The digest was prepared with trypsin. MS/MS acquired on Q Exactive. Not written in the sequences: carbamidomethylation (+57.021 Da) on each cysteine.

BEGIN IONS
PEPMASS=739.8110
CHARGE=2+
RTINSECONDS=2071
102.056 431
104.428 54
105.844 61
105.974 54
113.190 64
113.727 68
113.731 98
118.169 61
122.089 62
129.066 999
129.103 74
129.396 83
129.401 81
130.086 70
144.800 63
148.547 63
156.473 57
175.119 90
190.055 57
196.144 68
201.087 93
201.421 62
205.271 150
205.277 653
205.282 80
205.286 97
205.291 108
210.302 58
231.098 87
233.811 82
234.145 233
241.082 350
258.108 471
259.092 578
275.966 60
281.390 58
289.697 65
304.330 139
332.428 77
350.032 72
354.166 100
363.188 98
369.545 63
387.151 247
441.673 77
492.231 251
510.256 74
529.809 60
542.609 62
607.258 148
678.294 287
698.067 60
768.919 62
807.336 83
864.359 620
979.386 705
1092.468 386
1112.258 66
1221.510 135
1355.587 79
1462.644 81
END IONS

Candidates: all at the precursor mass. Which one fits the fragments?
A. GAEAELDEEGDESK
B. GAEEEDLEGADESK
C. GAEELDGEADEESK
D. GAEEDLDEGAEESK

(C)

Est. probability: 0.99
Explained peaks:
mz,ion
102.056,imm(E)
129.066,b2
129.103,y1-18
130.086,y1-17
201.087,internal-AE
231.098,internal-EE-28
234.145,y2
241.082,internal-EE-18
258.108,b3
259.092,internal-EE
363.188,y3
387.151,b4
492.231,y4
607.258,y5
678.294,y6
807.336,y7
864.359,y8
979.386,y9
1092.468,y10
1221.510,y11